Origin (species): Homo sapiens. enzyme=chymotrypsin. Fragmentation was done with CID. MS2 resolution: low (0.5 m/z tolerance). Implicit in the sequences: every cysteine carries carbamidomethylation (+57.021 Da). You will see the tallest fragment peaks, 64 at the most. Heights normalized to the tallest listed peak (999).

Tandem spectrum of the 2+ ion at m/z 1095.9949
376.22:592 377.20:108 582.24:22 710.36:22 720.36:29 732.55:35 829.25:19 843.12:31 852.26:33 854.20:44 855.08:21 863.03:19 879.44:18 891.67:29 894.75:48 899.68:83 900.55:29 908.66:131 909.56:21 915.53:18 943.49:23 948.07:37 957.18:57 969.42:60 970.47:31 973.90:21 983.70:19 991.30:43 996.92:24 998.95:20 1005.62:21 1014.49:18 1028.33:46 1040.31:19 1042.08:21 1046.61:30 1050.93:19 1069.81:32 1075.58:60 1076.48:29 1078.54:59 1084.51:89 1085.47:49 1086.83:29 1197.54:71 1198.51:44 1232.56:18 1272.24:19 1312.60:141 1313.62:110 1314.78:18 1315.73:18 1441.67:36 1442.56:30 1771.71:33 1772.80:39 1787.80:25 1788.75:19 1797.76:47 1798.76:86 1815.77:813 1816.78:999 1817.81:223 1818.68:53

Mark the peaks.
376.22 is y(3) +PPY; 879.44 is y(7); 582.24 is b(5); 710.36 is b(6) +Q; 969.42 is b(8) +CV; 1084.51 is b(9) +D; 1197.54 is b(10) +I; 1312.60 is b(11) +D; 1441.67 is b(12) +E; 1815.77 is b(15) +CTI; 908.66 is b(15) 2+; 1797.76 is b(15)-H2O; 1798.76 is b(15)-NH3; 899.68 is b(15)-H2O 2+; 1787.80 is a(15); 377.20 is y(3) isotope; 970.47 is b(8) isotope; 1085.47 is b(9) isotope; 1198.51 is b(10) isotope; 1313.62 is b(11) isotope; 1442.56 is b(12) isotope; 1816.78 is b(15) isotope

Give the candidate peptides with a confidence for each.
{"[Gln->pyro-Glu]-QKRGEQCVDIDECTIPPY": "firm, 99%"}

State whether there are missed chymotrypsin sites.
No missed cleavages.

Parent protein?
EGF-containing fibulin-like extracellular matrix protein 1 (EFEMP1, Q12805), residues 206 to 223.

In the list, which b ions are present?
b5, b6, b8, b9, b10, b11, b12 and b15.